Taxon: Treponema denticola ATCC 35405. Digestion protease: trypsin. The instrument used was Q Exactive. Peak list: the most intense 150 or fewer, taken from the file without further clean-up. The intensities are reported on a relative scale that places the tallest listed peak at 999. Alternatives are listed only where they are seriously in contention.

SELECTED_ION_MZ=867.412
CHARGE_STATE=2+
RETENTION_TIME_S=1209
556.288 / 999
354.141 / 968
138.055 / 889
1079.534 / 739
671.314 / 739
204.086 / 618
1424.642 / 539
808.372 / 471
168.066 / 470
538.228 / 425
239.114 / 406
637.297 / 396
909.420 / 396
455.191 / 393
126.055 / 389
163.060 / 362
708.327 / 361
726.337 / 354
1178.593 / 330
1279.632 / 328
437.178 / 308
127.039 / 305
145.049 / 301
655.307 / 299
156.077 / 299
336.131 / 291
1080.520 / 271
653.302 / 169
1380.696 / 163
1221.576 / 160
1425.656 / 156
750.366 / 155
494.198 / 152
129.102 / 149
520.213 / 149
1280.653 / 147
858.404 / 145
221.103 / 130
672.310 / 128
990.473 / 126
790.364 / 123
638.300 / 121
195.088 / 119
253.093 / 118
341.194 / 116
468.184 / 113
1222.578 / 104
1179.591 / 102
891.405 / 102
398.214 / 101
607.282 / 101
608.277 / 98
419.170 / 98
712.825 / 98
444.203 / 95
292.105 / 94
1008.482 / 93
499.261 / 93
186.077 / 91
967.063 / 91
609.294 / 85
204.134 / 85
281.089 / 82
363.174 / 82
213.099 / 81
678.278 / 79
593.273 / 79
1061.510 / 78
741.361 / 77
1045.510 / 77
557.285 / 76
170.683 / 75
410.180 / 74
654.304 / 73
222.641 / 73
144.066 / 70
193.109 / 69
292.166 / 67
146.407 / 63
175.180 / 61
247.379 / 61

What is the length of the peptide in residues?
Its length is 17 residues.

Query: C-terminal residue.
K, lysine.

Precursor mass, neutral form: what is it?
1732.809 Da, i.e. (m/z − 1.00728) × 2.

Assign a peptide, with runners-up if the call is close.
TDHTTVAVTHDGTGHGK - 99%

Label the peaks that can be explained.
y2 204.134
y3 341.194
y4 398.214
y5 499.261
y6 556.288
y7 671.314
y8 808.372
y9 909.420
y10 1008.482
y11 1079.534
y12 1178.593
y13 1279.632
y14 1380.696
b3 354.141
b4 455.191
b6 655.307
b7 726.337
y1-H2O 129.102
y7-H2O 653.302
y8-H2O 790.364
y9-H2O 891.405
y10-H2O 990.473
y11-H2O 1061.510
y15-H2O^2+ 750.366
b3-H2O 336.131
b4-H2O 437.178
b5-H2O 538.228
b6-H2O 637.297
b7-H2O 708.327
b10-H2O 1045.510
p-H2O^2+ 858.404
int. GH 195.088
int. HT-H2O 221.103
int. HT 239.114
int. DH 253.093
b6-H2O isotope 638.300
y7-H2O isotope 654.304
y12 isotope 1179.591

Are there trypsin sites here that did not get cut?
Count: 0.